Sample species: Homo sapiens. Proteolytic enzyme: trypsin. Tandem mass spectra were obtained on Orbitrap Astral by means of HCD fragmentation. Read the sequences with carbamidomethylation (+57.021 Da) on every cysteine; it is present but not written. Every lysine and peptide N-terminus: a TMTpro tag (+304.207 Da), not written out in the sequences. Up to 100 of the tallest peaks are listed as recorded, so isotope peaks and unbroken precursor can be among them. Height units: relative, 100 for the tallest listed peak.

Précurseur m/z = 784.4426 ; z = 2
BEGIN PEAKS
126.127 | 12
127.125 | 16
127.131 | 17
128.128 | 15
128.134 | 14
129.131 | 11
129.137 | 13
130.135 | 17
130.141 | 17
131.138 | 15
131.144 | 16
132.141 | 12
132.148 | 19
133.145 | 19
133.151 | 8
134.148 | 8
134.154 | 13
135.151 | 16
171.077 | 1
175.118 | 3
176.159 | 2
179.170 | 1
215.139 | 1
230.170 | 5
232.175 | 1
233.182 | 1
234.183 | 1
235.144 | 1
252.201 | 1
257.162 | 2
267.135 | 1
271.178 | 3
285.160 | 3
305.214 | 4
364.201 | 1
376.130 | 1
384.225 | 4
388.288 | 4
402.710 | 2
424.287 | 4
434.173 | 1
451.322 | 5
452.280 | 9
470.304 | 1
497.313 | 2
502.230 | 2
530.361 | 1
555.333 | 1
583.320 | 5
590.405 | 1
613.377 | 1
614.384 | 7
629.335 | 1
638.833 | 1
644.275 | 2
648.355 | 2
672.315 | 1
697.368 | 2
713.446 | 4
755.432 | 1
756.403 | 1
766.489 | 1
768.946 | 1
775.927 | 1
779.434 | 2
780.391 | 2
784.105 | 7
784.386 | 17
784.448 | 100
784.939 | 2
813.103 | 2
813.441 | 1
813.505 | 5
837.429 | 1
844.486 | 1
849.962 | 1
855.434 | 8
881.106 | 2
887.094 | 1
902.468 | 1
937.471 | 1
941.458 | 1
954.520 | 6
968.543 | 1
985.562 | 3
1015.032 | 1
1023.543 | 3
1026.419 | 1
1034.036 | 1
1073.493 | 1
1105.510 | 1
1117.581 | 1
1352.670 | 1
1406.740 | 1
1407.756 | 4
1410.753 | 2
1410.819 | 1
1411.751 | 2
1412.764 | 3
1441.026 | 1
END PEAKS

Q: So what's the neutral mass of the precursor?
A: In daltons, 1566.871, from (m/z − 1.00728) × 2.

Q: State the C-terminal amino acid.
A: K, that is, lysine.

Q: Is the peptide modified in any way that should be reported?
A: Nope.

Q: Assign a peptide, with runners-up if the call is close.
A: FMNSAVYK (confidence 0.99)

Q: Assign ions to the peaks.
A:
784.448	p^2+
133.145	reporter
132.148	reporter
127.131	reporter
130.135	reporter
130.141	reporter
135.151	reporter
131.144	reporter
127.125	reporter
131.138	reporter
128.128	reporter
128.134	reporter
129.137	reporter
134.154	reporter
132.141	reporter
126.127	reporter
129.131	reporter
452.280	b1
133.151	reporter
855.434	b5
134.148	reporter
614.384	y2
954.520	b6
583.320	b2
451.322	y1
305.214	tag ion
424.287	a1
713.446	y3
985.562	y6
697.368	b3
1117.581	b7
555.333	a2
837.429	b5-H2O
775.927	p-NH3^2+
937.471	b6-NH3
968.543	y6-NH3